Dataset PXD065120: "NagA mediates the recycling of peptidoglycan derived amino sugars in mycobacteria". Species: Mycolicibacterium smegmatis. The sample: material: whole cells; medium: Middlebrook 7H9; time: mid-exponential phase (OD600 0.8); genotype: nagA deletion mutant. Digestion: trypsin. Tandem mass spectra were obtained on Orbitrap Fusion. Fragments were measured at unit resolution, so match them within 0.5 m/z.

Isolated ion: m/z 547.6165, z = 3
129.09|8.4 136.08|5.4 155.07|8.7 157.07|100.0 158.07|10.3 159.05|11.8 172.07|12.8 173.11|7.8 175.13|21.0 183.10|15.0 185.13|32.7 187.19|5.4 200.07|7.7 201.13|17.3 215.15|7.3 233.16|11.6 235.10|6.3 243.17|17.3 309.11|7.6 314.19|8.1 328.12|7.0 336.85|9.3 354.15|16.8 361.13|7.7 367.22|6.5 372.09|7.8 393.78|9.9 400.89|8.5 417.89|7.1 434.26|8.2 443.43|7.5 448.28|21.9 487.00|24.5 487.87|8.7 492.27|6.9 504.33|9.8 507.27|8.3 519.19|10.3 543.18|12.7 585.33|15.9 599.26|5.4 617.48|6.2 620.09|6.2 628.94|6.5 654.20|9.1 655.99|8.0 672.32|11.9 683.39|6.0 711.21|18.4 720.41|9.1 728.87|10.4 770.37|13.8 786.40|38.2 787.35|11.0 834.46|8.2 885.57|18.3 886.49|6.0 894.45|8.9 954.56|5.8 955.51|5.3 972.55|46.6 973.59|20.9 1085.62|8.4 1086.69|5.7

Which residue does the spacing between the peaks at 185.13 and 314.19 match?
The peaks are 129.06 apart, matching glutamate (E) with residue mass 129.04.

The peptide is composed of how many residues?
Residues: 16.

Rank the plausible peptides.
AIEAGNLSVNSHSSVR [99%]

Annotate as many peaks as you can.
157.07 -> a2 or y1-H2O | 175.13 -> y1 | 185.13 -> b2 | 314.19 -> b3 | 336.85 -> y6++ | 361.13 -> y3 | 367.22 -> b4-H2O | 393.78 -> y7++ | 400.89 -> y11+++ | 434.26 -> y8-H2O++ | 448.28 -> y4 | 487.00 -> y9++ | 543.18 -> y10++ | 585.33 -> y5 | 628.94 -> y12++ | 672.32 -> y6 | 728.87 -> y14++ | 786.40 -> y7 | 787.35 -> y7 isotope | 885.57 -> y8 | 886.49 -> y8 isotope | 954.56 -> y9-H2O | 972.55 -> y9 | 973.59 -> y9 isotope | 1085.62 -> y10 | 1086.69 -> y10 isotope

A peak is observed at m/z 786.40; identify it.
The ion at m/z 786.40 is y7, corresponding to the last 7 residues (NSHSSVR), charge 1+.

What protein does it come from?
Aldehyde dehydrogenase (MSMEG_2597, A0QVJ6), residues 401 to 416.